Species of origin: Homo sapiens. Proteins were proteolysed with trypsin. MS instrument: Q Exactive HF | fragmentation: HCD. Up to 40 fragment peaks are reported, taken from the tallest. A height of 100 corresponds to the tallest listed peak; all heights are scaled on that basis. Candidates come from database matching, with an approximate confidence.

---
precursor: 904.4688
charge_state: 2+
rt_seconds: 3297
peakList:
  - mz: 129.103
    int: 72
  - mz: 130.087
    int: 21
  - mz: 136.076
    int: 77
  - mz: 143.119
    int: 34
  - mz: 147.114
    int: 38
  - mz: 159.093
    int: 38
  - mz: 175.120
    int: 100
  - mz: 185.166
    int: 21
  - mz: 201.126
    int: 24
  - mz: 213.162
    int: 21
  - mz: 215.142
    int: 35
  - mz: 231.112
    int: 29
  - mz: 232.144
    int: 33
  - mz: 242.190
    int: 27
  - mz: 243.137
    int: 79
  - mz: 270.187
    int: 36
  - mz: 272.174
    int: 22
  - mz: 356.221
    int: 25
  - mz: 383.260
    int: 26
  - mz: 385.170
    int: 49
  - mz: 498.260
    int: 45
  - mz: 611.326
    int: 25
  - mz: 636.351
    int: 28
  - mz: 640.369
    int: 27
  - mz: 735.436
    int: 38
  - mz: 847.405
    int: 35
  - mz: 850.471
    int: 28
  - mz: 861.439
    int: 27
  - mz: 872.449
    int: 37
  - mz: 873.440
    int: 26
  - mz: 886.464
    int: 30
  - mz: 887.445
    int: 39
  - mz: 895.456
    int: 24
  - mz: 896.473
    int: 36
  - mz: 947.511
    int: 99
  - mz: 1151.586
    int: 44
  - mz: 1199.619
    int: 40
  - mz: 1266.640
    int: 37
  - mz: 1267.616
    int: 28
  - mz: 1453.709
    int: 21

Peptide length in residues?
16 residues long.

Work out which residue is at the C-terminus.
Arginine (R).

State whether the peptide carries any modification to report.
None.

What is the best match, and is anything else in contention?
LEIWDGFPDVGPHIGR (99%)

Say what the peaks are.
{"159.093": "Imm-W", "175.120": "y1", "215.142": "a2", "232.144": "y2", "243.137": "b2", "356.221": "b3", "636.351": "y6", "735.436": "y7", "850.471": "y8", "895.456": "parent-H2O²⁺", "947.511": "y9", "1151.586": "y11", "1266.640": "y12"}

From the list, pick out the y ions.
y1, y2, y6, y7, y8, y9, y11 and y12.